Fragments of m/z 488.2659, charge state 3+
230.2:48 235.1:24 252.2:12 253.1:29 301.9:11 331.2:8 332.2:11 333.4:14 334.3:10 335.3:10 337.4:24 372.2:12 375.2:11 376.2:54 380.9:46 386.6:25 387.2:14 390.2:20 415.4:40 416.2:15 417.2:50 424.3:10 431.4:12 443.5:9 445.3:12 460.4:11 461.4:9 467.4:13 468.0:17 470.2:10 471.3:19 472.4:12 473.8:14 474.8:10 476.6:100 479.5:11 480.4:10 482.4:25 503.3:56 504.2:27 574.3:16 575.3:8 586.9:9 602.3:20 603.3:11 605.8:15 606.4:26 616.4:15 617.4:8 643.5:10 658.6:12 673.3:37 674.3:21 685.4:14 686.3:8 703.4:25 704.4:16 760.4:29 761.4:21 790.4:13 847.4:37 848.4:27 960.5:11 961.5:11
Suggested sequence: [TMT6plex]-WWTSGILHPH [0.99]
Mods: a TMT 6/10/11-plex tag on the N-terminus | Monoisotopic mass: 1461.7720 Da | Precursor mass error: +2.6 ppm | Explained intensity: 43% | Bond coverage: 7 of 9 | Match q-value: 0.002 | Species: Mus musculus | Peptide ends: one end was not made by the enzyme | Order taken from the database: W1-W2, P9-H10
Assigned peaks:
m/z 503.3: y4
m/z 380.9: y7^2
m/z 415.4: b5-H2O^2
m/z 847.4: b5
m/z 673.3: y6
m/z 760.4: y7
m/z 253.1: y2
m/z 703.4: b3
m/z 482.4: precursor-H2O^3
m/z 235.1: y2-H2O
m/z 337.4: y6^2
m/z 674.3: y6 13C
m/z 602.3: b2
m/z 390.2: y3
m/z 574.3: a2
m/z 605.8: b8^2
m/z 616.4: y5
m/z 685.4: b3-H2O
m/z 790.4: b4
m/z 431.4: y8^2
m/z 960.5: b6
m/z 424.3: b5^2
m/z 686.3: b3-H2O 13C
m/z 617.4: y5 13C

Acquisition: Species sampled: Mus musculus. Peptides were generated by digestion with trypsin. How were the spectra acquired? On LTQ Orbitrap Velos, using CID. Fragment masses are of low resolution, good to about 0.5 m/z.